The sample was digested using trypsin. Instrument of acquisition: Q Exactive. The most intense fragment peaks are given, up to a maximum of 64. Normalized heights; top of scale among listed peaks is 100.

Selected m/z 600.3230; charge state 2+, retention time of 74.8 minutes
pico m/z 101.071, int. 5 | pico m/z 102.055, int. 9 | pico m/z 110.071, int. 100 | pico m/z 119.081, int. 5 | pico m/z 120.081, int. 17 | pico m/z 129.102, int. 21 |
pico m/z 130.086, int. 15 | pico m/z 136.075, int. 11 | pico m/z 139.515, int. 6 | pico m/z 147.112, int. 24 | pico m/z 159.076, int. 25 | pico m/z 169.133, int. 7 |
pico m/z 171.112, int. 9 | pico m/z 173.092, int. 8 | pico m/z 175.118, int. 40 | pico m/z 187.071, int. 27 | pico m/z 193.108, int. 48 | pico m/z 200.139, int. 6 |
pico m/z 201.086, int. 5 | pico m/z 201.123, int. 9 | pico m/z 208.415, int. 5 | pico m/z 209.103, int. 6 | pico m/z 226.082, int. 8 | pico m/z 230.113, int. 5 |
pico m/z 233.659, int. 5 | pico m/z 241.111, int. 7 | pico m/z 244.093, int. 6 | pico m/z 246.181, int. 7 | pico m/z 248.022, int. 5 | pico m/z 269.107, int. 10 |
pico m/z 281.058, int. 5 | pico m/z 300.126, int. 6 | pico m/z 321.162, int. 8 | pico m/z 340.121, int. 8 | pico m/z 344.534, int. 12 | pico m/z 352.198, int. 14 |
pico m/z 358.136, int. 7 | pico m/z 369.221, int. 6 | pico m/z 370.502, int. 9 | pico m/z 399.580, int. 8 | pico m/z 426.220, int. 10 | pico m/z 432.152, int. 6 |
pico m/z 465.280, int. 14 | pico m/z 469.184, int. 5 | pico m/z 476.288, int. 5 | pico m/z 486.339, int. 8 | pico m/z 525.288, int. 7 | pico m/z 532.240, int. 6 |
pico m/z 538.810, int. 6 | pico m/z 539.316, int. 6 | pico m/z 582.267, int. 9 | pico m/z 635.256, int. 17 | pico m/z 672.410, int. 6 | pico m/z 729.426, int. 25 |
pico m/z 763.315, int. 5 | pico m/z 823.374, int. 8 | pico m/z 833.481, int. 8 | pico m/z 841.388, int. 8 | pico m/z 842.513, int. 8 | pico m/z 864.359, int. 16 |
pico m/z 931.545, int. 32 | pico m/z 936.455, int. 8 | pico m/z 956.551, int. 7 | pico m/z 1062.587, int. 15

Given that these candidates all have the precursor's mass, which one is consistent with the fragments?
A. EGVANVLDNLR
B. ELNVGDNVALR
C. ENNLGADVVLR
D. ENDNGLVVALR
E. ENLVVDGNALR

C - ENNLGADVVLR.

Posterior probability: 99%
Fragment ions:
175.118	y1
729.426	y7
102.055	a1
340.121	b3-H2O
226.082	b2-H2O
486.339	y4
842.513	y8
956.551	y9
358.136	b3
244.093	b2
672.410	y6